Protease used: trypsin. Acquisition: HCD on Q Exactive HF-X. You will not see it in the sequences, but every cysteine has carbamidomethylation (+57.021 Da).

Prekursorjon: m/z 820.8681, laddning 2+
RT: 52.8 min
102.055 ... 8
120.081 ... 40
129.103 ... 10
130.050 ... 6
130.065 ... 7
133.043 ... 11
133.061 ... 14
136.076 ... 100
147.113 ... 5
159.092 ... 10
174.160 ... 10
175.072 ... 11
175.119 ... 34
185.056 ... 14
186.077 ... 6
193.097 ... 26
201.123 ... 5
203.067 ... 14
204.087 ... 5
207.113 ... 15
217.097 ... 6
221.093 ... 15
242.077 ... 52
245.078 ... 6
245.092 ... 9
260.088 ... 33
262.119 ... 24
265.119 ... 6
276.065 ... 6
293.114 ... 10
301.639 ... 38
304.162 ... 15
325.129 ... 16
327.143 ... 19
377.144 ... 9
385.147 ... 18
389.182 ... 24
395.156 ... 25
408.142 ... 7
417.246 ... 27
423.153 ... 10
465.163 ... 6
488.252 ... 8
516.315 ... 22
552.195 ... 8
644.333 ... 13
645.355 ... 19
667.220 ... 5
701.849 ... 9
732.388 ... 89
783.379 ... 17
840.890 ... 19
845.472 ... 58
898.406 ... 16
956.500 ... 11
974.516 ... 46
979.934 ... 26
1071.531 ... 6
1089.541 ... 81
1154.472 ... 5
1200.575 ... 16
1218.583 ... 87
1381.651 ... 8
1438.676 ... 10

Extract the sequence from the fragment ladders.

Since the precursor at m/z 820.8681 has charge 2+, its neutral mass is 1639.722 Da.

y ladder (C-terminus first), start = water + proton (19.018):
y1 175.119: +156.101 = R
y2 304.162: +129.043 = E
y3 417.246: +113.084 = L/I
y4 516.315: +99.069 = V
y5 645.355: +129.040 = E
y6 732.388: +87.033 = S
y7 845.472: +113.084 = L/I
y8 974.516: +129.044 = E
y9 1089.541: +115.025 = D
y10 1218.583: +129.042 = E
y11 1381.651: +163.068 = Y
y12 1438.676: +57.025 = G
The gap from the last y ion to the whole peptide (MH+) is 202.05, which corresponds to tentatively D + S, order unknown

b ions: N-terminus first, starting mass one proton (1.007):
b2 203.067: +202.060 = tentatively A + M, or D + S, order unknown
b3 260.088: +57.021 = G
b4 423.153: +163.065 = Y
b5 552.195: +129.042 = E
b6 667.220: +115.025 = D

These singly charged ions give only part of the sequence: [202.060 Da]GYEDELSEVLER. Read L as L or I.

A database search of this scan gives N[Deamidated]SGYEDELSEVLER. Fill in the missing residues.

The gap of 202.060 is N[Deamidated]S, calculated 202.059.
The peptide's calculated mass is 1639.721 Da.

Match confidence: 98%
Ions assigned: 175.119 is y1 +R, 304.162 is y2 +E, 417.246 is y3 +L, 516.315 is y4 +V, 645.355 is y5 +E, 732.388 is y6 +S, 845.472 is y7 +L, 974.516 is y8 +E, 1089.541 is y9 +D, 1218.583 is y10 +E, 1381.651 is y11 +Y, 1438.676 is y12 +G, 203.067 is b2 +N[Deamidated]S, 260.088 is b3 +G, 423.153 is b4 +Y, 552.195 is b5 +E, 667.220 is b6 +D, 956.500 is y8-18, 1071.531 is y9-18, 1200.575 is y10-18, 185.056 is b2-18, 242.077 is b3-18, 175.072 is a2, 395.156 is a4, 193.097 is GY-28 internal, 201.123 is LS internal, 221.093 is GY internal, 245.078 is ED internal, 265.119 is YE-28 internal, 293.114 is YE internal, 408.142 is YED internal, 465.163 is GYED internal, 102.055 is immonium E, 136.076 is immonium Y